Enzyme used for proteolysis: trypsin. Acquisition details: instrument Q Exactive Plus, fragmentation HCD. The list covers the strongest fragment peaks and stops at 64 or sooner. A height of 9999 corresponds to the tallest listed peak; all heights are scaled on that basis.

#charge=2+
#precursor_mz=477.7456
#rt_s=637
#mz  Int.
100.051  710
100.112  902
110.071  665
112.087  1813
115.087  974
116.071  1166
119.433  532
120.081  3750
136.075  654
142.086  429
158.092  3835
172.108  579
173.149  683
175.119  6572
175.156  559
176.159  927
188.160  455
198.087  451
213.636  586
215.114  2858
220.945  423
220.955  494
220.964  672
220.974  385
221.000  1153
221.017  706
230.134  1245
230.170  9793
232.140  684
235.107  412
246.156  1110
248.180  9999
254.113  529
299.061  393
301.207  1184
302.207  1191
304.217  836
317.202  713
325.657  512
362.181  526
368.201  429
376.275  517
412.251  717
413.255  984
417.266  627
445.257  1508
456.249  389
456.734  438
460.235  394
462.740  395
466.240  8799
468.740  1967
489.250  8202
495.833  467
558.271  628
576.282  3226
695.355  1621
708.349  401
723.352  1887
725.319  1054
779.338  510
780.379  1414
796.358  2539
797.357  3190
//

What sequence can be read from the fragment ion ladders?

Charge 2+ and m/z 477.7456 put the neutral mass of the precursor at 953.477 Da.

y series, C-terminal end first, starting from the mass of water plus a proton (19.018):
y1 175.119: +156.101 = R
y2 232.140: +57.021 = G
y4 466.240: +234.100 = tentatively A + Y, or F + S, or H + P, order unknown
The gap from the last y ion to the whole peptide (MH+) is 488.24, which corresponds to tentatively C(+57.02) + V, or M + Q, after taking off the terminal +229.16, order unknown

b series from the N-terminal end, starting value H+ (1.007):
b1 317.202: +316.195 = S with the terminal +229.16
b3 489.250: +172.048 = tentatively D + G, order unknown
b4 576.282: +87.032 = S
b5 723.352: +147.070 = F
b6 780.379: +57.027 = G
The gap from the last b ion to the whole peptide (MH+, less water) is 156.09, which corresponds to R

From these steps alone: [+229.1629]-S(172.048 Da)SFGR.

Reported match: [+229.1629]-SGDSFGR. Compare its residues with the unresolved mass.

172.048: GD, 172.048 by calculation
Total: 953.477 Da calculated, 953.477 Da from the precursor.

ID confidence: fairly confident
Peak annotations:
tag ion	230.170
y4	466.240
b3	489.250
y1	175.119
y1-NH3	158.092
Imm-F	120.081
b4	576.282
y2-NH3	215.114
precursor-H2O++	468.740
b5	723.352
Imm-R-NH3	112.087
a5	695.355
b6	780.379
b1	317.202
y2	232.140
b4-H2O	558.271
y3-NH3	362.181
int(SF)	235.107